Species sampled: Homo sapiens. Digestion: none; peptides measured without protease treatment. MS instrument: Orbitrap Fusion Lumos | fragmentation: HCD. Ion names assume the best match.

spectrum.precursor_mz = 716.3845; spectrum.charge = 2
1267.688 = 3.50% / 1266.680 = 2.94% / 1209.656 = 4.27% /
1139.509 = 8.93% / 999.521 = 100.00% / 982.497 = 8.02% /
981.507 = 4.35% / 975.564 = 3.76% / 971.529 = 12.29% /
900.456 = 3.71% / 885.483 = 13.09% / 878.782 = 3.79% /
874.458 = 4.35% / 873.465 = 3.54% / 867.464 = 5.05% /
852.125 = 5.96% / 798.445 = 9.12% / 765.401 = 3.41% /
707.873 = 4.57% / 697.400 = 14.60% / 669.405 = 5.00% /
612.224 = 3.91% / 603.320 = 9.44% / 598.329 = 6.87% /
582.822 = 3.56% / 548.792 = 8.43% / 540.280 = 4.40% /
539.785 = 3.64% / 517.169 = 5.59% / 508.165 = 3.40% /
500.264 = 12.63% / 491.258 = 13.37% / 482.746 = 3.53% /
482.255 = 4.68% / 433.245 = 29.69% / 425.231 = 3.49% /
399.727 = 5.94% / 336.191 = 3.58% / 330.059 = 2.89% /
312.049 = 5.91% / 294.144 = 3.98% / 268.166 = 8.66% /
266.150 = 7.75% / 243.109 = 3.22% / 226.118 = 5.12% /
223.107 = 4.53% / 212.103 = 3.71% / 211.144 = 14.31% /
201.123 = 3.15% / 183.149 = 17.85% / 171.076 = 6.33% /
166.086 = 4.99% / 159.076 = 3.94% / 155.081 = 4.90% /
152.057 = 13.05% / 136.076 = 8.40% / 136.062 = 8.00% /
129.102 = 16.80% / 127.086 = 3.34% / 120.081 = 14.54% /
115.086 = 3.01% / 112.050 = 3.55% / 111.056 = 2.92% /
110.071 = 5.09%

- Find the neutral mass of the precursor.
  1430.754 Da = 2 × (m/z − 1.00728).

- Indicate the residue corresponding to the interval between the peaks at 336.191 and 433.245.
  They sit 97.054 apart, and that matches proline (P) (residue mass 97.053).

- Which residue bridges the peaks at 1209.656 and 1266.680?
  The gap amounts to 57.024; the matching residue is glycine (G) at residue mass 57.021.

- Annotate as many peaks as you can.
  166.09: y1
223.11: y2
336.19: y3
433.25: y4
598.33: b6
697.40: b7
798.45: b8
399.73: b8++
885.48: b9
999.52: b10
500.26: b10++
548.79: b11++
1209.66: b12
1266.68: b13
867.46: b9-H2O
981.51: b10-H2O
982.50: b10-NH3
491.26: b10-H2O++
539.79: b11-H2O++
540.28: b11-NH3++
201.12: a2
669.41: a7
971.53: a10
707.87: precursor-NH3++
183.15: int(PL-CO)
211.14: int(PL)
212.10: int(NP)
268.17: int(PLG)
120.08: immonium F
1267.69: b13 isotope

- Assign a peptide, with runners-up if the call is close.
  - VERGGVVTSNPLGF (0.99)

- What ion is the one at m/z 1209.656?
  m/z 1209.656 = b12; the first 12 residues (VERGGVVTSNPL), charge 1+.

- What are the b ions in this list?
  b6, b7, b8, b9, b10, b11, b12 and b13.

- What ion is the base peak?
  m/z 999.521 is identified as b10, representing the first 10 residues (VERGGVVTSN), charge 1+.